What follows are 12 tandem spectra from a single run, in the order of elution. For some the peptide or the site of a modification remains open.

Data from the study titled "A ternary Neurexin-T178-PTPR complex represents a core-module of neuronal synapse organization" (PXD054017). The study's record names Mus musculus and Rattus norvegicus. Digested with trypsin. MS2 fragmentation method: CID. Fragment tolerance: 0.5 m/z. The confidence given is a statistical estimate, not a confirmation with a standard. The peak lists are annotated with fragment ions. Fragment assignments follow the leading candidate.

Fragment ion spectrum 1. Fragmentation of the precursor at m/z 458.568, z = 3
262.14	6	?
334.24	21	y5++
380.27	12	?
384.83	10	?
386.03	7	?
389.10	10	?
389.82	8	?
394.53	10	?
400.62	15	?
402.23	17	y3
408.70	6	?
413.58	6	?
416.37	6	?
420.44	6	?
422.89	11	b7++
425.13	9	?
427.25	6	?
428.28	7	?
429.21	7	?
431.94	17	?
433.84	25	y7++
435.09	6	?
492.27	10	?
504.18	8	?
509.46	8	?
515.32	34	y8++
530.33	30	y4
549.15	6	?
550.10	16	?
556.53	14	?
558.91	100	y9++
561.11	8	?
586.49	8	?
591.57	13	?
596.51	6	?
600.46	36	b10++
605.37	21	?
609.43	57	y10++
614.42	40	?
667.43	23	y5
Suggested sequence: (fo)-KTSYAQHQQVR (confidence 55%) or K(fo)TSYAQHQQVR (confidence 30%)

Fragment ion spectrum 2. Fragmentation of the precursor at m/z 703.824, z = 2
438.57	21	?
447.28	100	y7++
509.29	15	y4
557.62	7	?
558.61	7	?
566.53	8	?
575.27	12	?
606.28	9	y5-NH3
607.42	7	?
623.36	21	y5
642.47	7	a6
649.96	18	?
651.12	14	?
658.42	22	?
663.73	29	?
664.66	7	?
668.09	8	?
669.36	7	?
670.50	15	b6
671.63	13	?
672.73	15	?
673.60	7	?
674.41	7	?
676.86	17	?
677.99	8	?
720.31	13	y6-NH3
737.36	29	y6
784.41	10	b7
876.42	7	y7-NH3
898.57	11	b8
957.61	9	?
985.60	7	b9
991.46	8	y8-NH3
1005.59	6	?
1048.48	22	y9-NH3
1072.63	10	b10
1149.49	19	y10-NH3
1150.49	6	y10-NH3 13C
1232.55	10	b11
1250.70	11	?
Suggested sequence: (fo)-LVTGDRNNSSC(cam)R (confidence 85%)
PTMs: formylation on the N-terminus and carbamidomethylation on C11 | Matched intensity: 55%

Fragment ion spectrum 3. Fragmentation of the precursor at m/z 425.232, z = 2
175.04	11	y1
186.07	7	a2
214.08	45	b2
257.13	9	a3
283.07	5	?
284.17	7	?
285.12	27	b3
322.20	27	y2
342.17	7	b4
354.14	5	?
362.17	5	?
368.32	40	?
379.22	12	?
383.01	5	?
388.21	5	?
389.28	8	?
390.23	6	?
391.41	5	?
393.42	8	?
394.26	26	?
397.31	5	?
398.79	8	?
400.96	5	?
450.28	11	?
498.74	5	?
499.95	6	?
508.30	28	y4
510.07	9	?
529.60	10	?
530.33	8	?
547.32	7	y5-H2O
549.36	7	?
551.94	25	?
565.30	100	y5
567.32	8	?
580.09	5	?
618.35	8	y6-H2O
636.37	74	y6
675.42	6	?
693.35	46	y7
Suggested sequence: K(fo)GAGSVFR (confidence 70%) or (fo)-KGAGSVFR (confidence 20%)

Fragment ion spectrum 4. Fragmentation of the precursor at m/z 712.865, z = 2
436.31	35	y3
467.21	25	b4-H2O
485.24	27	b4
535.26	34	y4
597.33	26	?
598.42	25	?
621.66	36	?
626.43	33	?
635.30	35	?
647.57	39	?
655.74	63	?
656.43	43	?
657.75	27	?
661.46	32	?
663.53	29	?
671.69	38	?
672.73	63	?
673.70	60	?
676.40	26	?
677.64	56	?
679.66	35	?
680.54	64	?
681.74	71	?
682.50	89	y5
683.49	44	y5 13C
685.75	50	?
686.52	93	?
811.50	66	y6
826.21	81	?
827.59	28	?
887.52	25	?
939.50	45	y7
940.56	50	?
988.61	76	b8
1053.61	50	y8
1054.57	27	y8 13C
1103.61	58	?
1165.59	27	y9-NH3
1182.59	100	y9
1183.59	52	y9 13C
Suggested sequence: LKENQEFVNFR picked at isotope +1 (confidence 40%) or LKENQ(deam)EFVNFR (confidence 25%) or LKEN(deam)QEFVNFR (confidence 20%)
Protein: Protein NipSnap homolog 2 (Nipsnap2, O55126)

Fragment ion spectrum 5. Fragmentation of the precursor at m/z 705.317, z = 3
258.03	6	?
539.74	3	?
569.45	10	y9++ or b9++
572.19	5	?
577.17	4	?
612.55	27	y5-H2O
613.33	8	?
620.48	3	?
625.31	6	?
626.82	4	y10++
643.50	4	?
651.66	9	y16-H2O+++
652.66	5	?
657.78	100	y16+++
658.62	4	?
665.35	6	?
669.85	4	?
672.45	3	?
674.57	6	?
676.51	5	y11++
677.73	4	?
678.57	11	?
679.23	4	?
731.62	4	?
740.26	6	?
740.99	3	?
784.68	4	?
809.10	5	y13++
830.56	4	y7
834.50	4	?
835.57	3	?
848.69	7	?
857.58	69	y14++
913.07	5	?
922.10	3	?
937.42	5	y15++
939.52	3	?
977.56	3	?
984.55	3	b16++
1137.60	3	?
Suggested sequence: (fo)-DPC(cam)PHQVDC(cam)FLSRPTEK (confidence 85%)
PTMs: formylation on the N-terminus, carbamidomethylation on C3 and carbamidomethylation on C9 | Matched intensity: 64%

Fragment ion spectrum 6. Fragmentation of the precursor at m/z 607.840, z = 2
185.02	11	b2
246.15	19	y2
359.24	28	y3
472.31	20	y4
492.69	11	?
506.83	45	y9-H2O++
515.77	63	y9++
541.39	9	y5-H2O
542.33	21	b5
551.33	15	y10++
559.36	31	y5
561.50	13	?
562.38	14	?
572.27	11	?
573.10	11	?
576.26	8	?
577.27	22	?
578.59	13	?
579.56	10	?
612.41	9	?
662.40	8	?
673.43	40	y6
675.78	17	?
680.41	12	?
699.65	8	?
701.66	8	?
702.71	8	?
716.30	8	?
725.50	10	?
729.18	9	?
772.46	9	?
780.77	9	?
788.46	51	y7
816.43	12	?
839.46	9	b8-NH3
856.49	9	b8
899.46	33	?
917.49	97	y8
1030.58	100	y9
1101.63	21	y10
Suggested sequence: IALT(fo)DNSLIAR (confidence 90%)
PTMs: formylation on T4 | Matched intensity: 68% | Protein: Large ribosomal subunit protein uL30 (Rpl7, P14148)

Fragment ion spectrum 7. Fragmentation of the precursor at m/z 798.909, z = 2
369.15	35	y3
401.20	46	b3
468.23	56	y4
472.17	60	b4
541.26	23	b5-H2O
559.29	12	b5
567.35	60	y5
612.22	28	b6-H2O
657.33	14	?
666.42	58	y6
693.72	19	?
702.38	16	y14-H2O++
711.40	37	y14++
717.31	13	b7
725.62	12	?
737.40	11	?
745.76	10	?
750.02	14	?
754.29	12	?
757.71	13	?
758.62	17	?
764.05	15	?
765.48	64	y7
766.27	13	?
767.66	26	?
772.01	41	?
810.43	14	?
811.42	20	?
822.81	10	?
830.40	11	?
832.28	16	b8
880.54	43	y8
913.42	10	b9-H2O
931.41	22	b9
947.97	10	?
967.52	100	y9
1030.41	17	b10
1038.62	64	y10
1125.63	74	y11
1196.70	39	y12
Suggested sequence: (fo)-FPQASASDVVVVHGR (confidence 90%)
PTMs: formylation on the N-terminus | Matched intensity: 76%

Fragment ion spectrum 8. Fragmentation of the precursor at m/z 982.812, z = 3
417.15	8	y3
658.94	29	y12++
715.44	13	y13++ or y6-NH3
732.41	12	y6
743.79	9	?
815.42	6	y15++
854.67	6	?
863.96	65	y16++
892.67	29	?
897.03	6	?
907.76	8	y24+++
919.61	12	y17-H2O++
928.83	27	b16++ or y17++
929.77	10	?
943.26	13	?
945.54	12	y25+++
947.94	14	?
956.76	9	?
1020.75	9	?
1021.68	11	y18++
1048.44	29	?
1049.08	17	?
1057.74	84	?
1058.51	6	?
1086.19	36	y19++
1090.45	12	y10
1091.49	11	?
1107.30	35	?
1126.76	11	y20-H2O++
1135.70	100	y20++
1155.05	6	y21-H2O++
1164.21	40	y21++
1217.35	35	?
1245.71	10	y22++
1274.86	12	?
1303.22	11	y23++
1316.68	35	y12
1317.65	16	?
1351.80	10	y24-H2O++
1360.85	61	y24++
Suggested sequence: LIDDYGVEE(cam)EPAELPEGTSLTVDNKR (confidence 20%) or LIDD(cam)YGVEEEPAELPEGTSLTVDNKR (confidence 20%) or LID(cam)DYGVEEEPAELPEGTSLTVDNKR (confidence 15%) or LIDDYGVE(cam)EEPAELPEGTSLTVDNKR (confidence 10%)

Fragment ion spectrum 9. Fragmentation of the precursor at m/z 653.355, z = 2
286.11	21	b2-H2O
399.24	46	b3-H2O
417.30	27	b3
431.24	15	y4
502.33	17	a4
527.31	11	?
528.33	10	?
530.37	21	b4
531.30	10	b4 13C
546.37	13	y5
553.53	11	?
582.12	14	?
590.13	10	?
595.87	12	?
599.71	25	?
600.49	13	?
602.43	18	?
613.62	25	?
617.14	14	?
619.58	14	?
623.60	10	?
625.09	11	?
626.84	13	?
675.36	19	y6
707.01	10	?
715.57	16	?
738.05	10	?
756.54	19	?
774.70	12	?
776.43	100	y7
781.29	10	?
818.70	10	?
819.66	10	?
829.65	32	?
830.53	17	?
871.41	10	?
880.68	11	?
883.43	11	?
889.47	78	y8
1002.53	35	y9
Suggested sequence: (fo)-FKLITEDVQGK (confidence 60%) or FK(fo)LITEDVQGK (confidence 30%)

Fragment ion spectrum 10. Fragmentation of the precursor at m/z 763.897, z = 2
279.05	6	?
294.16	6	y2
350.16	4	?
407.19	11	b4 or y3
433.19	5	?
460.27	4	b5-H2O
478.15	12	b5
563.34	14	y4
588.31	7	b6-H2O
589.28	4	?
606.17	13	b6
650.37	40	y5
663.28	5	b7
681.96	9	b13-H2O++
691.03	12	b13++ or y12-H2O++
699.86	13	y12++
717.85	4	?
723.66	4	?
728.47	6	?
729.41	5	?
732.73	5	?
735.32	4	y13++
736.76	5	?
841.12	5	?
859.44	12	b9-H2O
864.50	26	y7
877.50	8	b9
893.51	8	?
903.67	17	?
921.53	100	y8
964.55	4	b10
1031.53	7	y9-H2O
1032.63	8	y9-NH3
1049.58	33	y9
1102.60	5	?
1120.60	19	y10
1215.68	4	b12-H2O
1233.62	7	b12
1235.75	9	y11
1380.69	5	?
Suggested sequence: GAYDAQGTLSK(fo)IFK (confidence 90%)
PTMs: formylation on K11 | Matched intensity: 81%

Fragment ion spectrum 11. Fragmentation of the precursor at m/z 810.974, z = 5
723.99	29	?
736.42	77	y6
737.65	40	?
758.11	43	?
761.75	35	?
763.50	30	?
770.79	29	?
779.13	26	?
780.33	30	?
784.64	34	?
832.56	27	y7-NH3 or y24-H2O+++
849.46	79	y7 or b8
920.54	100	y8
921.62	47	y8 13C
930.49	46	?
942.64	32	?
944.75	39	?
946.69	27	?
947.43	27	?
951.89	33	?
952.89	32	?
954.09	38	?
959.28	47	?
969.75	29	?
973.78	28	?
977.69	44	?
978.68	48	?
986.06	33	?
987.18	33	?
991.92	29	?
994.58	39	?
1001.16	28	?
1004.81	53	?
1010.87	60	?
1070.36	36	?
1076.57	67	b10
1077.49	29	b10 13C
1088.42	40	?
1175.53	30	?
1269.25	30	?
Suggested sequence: GILGYTEDQVVSC(cam)DFNSNSHSSTFDAGAGIALNDNFVK picked at isotope +1 (confidence 55%)

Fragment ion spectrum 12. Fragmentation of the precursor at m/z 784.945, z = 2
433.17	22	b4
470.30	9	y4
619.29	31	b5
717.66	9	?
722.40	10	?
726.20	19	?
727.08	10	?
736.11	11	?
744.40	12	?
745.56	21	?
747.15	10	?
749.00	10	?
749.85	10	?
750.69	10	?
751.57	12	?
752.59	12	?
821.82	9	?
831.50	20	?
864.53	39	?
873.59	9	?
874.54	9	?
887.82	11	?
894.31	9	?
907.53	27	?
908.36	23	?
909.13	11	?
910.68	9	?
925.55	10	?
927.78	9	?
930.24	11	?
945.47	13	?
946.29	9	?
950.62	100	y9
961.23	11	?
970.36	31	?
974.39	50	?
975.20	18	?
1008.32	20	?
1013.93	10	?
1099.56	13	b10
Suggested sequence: (fo)-SGFLWPGLNVPLIK (confidence 25%)